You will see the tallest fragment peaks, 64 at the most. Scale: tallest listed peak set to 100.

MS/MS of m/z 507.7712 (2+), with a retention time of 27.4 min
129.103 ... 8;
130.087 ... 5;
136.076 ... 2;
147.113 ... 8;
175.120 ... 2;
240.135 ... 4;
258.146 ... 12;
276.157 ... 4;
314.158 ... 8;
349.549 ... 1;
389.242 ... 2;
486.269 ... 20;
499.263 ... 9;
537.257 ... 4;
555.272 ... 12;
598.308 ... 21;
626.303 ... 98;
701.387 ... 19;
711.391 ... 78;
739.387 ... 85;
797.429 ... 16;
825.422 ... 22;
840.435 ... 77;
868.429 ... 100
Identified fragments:
  147.113 y1
  276.157 y2
  389.242 y3
  701.387 y7
  314.158 b2
  626.303 b6
  739.387 b7
  868.429 b8
  129.103 y1-H2O
  130.087 y1-NH3
  258.146 y2-H2O
  537.257 b5-H2O
  598.308 a6
  711.391 a7
  840.435 a8
  499.263 p-NH3²⁺
Ranking:
1. (carb)-NRPGSALEK 85%
Modifications: carbamylation on the N-terminus | Molecular formula: C41H71N15O15 | Calculated monoisotopic mass: 1013.5254 Da | Protein match: Cytochrome b-c1 complex subunit 1, mitochondrial (UQCRC1, P31930) | Residues: 103-111 | Protein's organism: Homo sapiens | Stretches of unproven order: N1-R2, P3-A6

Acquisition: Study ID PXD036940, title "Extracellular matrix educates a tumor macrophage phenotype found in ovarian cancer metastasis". Source species: Homo sapiens. The enzyme used for digestion was trypsin. Instrument = Q Exactive.